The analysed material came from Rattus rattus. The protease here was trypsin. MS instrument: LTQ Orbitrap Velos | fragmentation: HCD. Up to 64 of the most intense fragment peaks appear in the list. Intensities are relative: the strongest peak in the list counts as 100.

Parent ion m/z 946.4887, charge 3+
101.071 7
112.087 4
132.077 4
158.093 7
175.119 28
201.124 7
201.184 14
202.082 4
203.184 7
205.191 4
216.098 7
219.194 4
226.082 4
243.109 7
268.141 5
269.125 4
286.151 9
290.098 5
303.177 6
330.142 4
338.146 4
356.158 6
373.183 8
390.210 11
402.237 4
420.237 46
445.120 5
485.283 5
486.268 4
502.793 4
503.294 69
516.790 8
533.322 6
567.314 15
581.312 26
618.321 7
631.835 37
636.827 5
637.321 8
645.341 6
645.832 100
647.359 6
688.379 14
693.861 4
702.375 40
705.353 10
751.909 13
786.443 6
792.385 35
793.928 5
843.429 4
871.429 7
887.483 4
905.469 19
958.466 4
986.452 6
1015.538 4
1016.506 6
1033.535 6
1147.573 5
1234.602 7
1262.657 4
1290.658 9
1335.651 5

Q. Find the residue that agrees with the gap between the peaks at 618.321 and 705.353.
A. gap=87.032; residue=serine (S); residue mass=87.032

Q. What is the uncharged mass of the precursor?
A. The m/z less the proton mass (1.00728), all multiplied by 3, is 2836.444 Da.

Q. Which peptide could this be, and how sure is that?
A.
1) (+304.21)-DLNRTQEELVTSNQLSSDLSQR (high)

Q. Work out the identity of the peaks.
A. 101.071 (imm. Q); 112.087 (imm. R-NH3); 158.093 (y1-NH3); 175.119 (y1); 201.124 (internal-VT); 202.082 (internal-SN); 216.098 (internal-SQ); 243.109 (internal-NQ); 286.151 (y2-NH3); 290.098 (internal-SSD); 303.177 (y2); 330.142 (internal-SNQ); 373.183 (y3-NH3); 390.210 (y3); 402.237 (b4²⁺); 420.237 (b1); 485.283 (y4-H2O); 486.268 (y4-NH3); 503.294 (y4); 516.790 (b6²⁺); 533.322 (b2); 581.312 (b7²⁺); 618.321 (y5); 636.827 (b8-H2O²⁺); 637.321 (b8-NH3²⁺); 645.832 (b8²⁺); 693.861 (b9-NH3²⁺); 702.375 (b9²⁺); 705.353 (y6); 751.909 (b10²⁺); 786.443 (b4-NH3); 792.385 (y7); 887.483 (b5-NH3); 905.469 (y8); 1016.506 (y9-NH3); 1033.535 (y9); 1147.573 (y10); 1234.602 (y11); 1262.657 (a8); 1290.658 (b8); 1335.651 (y12)

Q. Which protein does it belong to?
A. Golgin subfamily A member 1 (Golga1, A6JEW1, Rattus norvegicus), residues 208 to 229.

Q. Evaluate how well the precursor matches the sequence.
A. Using the theoretical m/z of 946.4896, one obtains an error of -0.9 ppm.

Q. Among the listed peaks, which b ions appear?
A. b1, b2, b4, b6, b7, b8, b9 and b10.

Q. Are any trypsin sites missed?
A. 1 missed: after R4.